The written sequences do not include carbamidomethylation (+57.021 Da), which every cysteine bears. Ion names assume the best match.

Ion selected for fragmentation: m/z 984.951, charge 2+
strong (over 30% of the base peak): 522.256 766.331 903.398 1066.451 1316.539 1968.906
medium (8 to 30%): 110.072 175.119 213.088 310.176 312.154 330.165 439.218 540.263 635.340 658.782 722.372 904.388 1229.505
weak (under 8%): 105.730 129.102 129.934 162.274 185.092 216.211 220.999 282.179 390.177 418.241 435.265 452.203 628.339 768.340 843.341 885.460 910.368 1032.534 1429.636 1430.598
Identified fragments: 175.119 -> y1 +R, 418.241 -> y4 +GSV, 766.331 -> y7 +GMC, 903.398 -> y8 +H, 452.203 -> y8++, 1066.451 -> y9 +Y, 1229.505 -> y10 +Y, 1316.539 -> y11 +S, 658.782 -> y11++, 1429.636 -> y12 +L, 310.176 -> b3 +(-17.03)-QVV, 439.218 -> b4 +E, 540.263 -> b5 +T, 522.256 -> b5-H2O, 635.340 -> b6-H2O, 722.372 -> b7-H2O, 282.179 -> a3, 312.154 -> internal-VET-H2O, 330.165 -> internal-VET, 110.072 -> H immonium
Potential peptides: {"(-17.03)-QVVETLSYYHGMCGSVR": "99%"}
Theoretical neutral mass: 1967.8870 Da
Bond coverage: 10 of 16
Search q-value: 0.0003
From protein: Phosphoinositide-binding protein, putative (Tb09.211.4240, Q38D86)
Position in protein: 277-293
Taxon: Trypanosoma brucei
Stretches of unproven order: Q1-V3, G11-C13, G14-V16

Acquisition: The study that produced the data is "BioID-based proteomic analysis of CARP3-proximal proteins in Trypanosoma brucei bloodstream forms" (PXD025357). Species sampled: Trypanosoma brucei. The proteins were cleaved with trypsin. Source instrument: Q Exactive. Note that fragments of known charge are reported as if singly charged.